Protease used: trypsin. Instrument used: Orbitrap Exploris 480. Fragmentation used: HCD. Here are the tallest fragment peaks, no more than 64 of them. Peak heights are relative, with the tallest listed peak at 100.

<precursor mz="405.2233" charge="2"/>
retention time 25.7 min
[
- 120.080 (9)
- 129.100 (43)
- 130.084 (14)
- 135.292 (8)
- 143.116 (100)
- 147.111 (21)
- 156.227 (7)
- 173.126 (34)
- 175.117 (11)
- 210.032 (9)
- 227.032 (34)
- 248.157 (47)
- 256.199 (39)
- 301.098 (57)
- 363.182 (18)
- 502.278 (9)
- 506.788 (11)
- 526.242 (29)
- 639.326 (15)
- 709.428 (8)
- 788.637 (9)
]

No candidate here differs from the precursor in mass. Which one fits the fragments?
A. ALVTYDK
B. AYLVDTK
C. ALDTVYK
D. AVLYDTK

Selected: D, AVLYDTK.

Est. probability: 0.99
Ion assignments: y1 +K at 147.111, y2 +T at 248.157, y3 +D at 363.182, y4 +Y at 526.242, y5 +L at 639.326, y1-18 at 129.100, y1-17 at 130.084, a2 at 143.116, a3 at 256.199